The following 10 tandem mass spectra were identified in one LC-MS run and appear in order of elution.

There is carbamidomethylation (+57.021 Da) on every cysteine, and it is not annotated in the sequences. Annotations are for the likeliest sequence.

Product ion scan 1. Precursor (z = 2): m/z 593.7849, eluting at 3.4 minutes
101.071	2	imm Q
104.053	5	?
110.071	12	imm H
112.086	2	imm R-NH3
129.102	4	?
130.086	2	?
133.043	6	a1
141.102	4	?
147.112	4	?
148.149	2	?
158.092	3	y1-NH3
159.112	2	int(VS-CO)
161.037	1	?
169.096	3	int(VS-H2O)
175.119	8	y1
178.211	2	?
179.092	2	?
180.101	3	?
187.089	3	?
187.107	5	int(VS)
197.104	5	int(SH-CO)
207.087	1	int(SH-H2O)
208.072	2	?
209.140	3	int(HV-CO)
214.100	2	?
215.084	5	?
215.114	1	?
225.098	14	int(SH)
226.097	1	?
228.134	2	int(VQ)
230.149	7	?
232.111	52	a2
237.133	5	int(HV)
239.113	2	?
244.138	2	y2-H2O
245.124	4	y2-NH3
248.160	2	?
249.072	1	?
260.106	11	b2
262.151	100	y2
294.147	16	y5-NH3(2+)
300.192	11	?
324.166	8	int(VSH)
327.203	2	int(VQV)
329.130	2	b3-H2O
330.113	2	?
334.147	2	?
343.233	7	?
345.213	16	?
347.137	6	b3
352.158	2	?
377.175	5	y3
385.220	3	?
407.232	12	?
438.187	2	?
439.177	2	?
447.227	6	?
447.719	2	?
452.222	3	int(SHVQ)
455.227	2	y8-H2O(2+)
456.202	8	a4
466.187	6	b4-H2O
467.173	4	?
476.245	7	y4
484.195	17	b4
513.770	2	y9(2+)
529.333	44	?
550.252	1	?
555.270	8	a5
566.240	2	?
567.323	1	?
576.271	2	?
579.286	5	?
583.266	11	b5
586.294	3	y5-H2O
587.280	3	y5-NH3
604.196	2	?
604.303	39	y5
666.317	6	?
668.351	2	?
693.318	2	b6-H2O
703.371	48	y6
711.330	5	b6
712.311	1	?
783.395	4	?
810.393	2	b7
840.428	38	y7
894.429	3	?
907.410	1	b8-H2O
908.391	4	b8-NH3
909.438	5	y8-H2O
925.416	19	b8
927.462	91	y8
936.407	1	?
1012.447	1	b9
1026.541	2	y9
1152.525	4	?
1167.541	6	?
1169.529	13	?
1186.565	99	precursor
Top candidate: CVSHVQVDSR [confident, 99%]
Error: -0.7 ppm
Explained intensity: 76%
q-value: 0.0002
Stretches of unproven order: none

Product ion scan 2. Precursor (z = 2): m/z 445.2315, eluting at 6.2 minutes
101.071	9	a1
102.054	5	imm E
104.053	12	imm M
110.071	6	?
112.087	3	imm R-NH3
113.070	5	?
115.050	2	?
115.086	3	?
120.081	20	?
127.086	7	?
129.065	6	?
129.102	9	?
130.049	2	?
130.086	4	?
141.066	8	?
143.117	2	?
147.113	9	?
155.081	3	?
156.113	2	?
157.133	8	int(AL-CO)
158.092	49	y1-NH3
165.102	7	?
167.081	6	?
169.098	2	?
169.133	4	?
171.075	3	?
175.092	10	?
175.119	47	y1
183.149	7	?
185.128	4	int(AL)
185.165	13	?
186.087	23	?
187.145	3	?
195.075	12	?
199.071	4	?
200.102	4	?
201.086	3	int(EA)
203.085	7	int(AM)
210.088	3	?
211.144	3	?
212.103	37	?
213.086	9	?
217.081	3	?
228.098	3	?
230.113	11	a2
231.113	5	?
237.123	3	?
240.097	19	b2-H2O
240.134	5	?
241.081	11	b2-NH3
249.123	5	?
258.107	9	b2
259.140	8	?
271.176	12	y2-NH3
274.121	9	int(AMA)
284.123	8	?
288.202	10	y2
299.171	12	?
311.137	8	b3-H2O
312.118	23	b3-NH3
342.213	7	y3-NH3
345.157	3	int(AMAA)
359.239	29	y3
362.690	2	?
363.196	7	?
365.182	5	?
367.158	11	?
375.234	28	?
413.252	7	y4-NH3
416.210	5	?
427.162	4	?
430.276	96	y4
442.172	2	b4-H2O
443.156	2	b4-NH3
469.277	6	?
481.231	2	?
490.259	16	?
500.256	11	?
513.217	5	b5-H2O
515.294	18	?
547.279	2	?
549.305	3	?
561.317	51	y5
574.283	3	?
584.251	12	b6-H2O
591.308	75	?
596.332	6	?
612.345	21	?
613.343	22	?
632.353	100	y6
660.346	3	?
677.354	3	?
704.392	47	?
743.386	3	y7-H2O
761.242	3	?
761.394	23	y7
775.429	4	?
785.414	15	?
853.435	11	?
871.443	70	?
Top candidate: QEAMAALR [confident, 99%]
Error: -0.3 ppm
Explained intensity: 46%
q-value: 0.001
Stretches of unproven order: none

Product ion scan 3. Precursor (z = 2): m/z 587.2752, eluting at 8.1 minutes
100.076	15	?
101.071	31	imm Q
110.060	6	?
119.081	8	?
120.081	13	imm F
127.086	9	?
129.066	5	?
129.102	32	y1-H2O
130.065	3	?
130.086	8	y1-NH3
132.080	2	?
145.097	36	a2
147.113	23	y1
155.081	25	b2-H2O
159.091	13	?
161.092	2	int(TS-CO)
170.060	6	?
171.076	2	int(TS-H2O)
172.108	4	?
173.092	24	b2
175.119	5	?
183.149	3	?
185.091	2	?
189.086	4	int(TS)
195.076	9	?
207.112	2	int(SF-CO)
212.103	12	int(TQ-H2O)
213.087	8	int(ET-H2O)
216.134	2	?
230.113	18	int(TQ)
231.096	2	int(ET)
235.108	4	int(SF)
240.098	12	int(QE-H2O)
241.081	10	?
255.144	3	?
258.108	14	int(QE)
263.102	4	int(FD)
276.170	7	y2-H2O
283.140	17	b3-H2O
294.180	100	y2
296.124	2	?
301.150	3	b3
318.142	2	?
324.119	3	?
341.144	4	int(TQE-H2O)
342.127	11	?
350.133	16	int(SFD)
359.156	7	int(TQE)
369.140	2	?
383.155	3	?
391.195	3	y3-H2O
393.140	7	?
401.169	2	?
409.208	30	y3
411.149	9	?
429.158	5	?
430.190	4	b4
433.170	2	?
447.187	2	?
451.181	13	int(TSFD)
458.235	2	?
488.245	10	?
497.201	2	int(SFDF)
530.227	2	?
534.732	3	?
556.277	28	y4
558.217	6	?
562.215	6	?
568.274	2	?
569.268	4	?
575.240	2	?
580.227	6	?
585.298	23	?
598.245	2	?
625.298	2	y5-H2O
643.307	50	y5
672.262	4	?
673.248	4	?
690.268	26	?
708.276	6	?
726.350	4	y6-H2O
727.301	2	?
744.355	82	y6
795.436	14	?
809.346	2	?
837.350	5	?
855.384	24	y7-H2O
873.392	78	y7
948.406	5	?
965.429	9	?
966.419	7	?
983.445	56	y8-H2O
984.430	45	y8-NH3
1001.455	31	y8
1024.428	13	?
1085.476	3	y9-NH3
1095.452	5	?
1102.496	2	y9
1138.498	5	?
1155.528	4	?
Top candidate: ATQETSFDFK [confident, 99%]
Error: +0.7 ppm
Explained intensity: 73%
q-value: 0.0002
Stretches of unproven order: none

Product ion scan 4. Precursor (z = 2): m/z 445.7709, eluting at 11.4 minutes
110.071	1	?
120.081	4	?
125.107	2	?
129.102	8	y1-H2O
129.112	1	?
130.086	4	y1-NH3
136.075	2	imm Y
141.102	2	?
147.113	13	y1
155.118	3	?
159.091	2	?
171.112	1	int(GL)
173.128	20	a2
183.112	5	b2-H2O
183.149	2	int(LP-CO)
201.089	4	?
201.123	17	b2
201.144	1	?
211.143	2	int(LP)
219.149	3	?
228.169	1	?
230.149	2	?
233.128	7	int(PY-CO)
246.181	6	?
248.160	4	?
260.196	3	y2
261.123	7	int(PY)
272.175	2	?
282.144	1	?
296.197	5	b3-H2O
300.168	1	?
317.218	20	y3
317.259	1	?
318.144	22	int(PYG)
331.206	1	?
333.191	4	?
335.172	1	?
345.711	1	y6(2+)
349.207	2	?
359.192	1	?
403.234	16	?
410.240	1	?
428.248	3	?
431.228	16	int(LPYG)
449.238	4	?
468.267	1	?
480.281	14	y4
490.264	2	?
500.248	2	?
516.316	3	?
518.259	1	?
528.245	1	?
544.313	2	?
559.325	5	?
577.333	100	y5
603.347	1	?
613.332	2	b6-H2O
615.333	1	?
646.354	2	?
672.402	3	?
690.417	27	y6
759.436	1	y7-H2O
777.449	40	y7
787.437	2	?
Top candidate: LSLPYGLK [confident, 99%]
Error: -0.1 ppm
Explained intensity: 76%
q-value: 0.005
Stretches of unproven order: none

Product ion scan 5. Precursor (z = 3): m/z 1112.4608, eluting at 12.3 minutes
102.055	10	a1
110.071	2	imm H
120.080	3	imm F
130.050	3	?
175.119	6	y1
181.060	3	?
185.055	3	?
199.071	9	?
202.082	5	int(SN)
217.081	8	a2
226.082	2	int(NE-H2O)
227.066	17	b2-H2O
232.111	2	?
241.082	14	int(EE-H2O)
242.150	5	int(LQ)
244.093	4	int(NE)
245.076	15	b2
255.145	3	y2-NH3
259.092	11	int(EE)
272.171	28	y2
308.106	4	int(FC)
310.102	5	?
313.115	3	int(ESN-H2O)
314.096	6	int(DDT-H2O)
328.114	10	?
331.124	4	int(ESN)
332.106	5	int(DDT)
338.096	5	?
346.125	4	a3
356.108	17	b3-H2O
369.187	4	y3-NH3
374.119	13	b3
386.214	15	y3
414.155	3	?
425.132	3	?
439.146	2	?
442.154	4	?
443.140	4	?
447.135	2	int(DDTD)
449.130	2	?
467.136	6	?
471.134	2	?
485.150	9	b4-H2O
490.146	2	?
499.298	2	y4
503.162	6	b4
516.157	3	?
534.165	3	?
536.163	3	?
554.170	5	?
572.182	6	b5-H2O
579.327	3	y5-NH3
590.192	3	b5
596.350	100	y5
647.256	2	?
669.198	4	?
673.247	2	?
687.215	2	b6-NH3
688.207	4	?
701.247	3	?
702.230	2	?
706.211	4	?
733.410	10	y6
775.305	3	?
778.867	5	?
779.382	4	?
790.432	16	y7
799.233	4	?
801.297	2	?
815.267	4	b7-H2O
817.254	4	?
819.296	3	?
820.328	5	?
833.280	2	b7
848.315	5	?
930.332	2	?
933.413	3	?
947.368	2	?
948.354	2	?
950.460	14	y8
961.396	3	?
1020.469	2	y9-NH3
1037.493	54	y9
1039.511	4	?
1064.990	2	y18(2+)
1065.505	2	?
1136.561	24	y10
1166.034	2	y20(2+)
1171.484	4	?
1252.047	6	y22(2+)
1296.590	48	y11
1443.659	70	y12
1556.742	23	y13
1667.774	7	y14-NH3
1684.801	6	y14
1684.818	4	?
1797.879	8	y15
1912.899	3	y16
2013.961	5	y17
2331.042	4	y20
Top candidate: EDEESNEGDSDDTDLQIFCVSCGHPINPR [confident, 99%]
Error: -0.6 ppm
Explained intensity: 80%
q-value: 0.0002
Stretches of unproven order: E1-D2, N6-E7, G8-D9, S10-D11

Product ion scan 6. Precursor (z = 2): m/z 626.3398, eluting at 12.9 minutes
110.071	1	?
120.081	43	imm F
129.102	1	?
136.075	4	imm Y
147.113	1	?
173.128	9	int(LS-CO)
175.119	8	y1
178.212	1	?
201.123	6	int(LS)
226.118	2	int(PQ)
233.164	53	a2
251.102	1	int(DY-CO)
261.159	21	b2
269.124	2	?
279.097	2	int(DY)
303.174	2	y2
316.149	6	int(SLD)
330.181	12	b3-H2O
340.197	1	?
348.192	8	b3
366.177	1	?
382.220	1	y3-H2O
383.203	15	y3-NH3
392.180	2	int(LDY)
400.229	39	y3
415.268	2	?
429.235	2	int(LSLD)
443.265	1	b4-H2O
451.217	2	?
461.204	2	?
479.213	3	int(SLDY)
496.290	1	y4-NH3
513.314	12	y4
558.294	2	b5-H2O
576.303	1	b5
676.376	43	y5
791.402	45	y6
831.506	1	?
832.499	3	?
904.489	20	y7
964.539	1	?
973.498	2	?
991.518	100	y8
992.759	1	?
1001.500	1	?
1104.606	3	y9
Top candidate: FLSLDYIPQR [confident, 99%]
Error: -0.7 ppm
Explained intensity: 95%
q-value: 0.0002
Stretches of unproven order: none

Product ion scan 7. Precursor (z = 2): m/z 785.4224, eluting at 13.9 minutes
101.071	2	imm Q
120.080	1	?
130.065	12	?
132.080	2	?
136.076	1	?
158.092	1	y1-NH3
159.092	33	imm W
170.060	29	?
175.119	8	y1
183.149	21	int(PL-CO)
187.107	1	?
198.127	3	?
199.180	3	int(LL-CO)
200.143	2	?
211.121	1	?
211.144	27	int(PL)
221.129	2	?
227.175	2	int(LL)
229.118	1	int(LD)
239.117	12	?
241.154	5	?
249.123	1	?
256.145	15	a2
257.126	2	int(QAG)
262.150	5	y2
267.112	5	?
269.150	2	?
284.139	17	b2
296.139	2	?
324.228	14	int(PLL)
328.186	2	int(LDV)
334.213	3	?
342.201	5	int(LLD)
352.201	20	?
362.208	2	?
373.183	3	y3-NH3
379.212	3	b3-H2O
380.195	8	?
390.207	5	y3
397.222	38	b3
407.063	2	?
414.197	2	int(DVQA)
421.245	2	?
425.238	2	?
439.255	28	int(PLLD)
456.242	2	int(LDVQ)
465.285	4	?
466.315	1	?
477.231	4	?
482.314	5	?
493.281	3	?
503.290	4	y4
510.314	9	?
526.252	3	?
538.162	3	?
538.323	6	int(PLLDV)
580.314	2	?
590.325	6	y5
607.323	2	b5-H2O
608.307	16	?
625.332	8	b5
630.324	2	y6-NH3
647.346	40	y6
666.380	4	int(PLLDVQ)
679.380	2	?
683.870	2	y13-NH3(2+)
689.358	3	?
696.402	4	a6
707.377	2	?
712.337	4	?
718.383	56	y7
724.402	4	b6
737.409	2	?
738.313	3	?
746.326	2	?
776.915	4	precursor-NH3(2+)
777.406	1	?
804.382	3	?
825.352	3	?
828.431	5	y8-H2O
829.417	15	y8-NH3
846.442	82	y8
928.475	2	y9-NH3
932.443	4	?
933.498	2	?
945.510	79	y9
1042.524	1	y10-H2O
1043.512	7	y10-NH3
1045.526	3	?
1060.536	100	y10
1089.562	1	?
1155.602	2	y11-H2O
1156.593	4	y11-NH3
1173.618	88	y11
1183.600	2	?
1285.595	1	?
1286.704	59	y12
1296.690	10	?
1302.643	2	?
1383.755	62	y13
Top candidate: WPLLDVQAGSLQSR [confident, 99%]
Error: -0.5 ppm
Explained intensity: 80%
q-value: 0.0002
Stretches of unproven order: none

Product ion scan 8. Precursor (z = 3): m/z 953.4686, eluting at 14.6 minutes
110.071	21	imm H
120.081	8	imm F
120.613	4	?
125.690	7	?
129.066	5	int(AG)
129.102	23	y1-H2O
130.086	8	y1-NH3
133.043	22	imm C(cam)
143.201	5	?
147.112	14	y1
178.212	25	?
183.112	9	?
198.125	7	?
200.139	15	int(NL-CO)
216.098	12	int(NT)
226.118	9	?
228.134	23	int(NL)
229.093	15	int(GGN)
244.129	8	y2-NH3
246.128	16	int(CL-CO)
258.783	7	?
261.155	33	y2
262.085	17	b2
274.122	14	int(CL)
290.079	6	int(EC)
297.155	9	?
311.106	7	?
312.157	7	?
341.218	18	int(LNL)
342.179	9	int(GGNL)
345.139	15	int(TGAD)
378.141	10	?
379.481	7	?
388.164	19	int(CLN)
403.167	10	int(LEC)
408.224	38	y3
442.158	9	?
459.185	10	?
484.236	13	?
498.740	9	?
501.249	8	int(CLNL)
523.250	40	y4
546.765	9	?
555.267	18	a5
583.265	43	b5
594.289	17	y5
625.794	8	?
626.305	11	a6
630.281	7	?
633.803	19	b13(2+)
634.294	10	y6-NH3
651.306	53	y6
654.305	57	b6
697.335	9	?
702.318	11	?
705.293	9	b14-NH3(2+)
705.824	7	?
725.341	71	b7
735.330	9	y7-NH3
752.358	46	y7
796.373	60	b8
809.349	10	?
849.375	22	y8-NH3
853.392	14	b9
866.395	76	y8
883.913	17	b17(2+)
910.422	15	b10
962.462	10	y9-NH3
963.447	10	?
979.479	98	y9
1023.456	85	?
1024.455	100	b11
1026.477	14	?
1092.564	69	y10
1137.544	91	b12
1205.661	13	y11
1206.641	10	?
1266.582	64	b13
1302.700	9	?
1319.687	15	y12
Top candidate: TCLHAAAAGGNLECLNLLLNTGADFNK [confident, 99%]
Error: -0.4 ppm
Explained intensity: 81%
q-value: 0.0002
Stretches of unproven order: T1-C2, L3-A5, C14-L15

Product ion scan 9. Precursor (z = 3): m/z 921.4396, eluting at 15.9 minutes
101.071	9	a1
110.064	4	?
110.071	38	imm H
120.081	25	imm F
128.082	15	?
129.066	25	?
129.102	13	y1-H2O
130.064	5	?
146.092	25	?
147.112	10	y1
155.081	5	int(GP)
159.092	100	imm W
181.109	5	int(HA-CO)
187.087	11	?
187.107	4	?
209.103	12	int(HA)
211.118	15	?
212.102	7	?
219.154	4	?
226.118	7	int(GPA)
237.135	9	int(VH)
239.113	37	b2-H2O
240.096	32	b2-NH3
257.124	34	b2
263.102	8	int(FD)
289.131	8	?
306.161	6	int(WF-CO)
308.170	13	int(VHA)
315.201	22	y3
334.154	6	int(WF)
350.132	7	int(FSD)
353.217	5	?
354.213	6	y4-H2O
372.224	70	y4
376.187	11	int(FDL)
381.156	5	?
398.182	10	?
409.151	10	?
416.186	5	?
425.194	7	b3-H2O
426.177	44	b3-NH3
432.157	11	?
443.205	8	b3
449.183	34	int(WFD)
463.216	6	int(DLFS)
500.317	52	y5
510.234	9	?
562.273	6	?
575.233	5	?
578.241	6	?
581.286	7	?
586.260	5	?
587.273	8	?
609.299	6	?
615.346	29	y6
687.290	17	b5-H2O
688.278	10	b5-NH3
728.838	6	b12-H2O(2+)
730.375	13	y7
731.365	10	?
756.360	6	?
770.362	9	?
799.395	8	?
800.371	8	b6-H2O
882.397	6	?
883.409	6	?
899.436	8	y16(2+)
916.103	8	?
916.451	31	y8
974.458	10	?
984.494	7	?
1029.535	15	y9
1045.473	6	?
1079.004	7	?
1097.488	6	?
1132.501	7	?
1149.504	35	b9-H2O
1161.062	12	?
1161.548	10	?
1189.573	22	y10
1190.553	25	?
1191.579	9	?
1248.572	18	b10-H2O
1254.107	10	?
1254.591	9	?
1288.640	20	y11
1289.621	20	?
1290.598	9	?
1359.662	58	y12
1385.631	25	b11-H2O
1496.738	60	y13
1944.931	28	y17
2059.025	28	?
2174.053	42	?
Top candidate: QQWFDLFSDVHAVCLWDDKGPAK [confident, 99%]
Error: +0.4 ppm
Explained intensity: 68%
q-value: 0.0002
Stretches of unproven order: F4-L6, S8-V10, P21-A22

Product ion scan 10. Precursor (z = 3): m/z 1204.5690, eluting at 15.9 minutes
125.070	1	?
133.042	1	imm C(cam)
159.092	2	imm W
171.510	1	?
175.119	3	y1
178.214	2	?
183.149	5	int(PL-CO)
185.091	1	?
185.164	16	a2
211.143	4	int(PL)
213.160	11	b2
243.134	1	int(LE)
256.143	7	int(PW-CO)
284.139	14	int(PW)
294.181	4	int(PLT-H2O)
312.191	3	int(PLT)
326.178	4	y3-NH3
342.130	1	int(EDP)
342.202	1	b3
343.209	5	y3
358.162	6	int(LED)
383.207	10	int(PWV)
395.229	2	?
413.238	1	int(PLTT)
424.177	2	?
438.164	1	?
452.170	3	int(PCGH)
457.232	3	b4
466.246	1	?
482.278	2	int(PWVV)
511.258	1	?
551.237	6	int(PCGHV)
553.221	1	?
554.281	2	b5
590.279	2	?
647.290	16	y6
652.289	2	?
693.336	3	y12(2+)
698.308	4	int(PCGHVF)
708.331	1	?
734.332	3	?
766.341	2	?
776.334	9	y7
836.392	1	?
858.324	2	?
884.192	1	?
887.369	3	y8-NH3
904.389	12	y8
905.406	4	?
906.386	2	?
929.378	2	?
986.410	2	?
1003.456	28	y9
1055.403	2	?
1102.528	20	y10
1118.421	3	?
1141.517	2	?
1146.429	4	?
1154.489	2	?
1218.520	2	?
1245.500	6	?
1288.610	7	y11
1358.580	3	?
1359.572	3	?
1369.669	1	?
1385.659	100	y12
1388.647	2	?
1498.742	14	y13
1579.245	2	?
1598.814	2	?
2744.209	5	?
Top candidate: VLEDPLTTPCGHVFCAGCVLPWVVQEGSCPAR [fairly confident, 90%]
Error: +0.6 ppm
Explained intensity: 81%
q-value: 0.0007
Stretches of unproven order: V1-L2, L6-V19, G27-C29, P30-A31

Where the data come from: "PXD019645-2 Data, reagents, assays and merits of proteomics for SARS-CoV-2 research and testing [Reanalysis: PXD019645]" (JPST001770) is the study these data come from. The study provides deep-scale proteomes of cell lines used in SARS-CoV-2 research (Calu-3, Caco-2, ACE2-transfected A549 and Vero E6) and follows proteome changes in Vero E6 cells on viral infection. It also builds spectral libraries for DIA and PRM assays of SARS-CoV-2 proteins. The protein sample was treated with trypsin for digestion. Acquisition instrument: Orbitrap Fusion Lumos.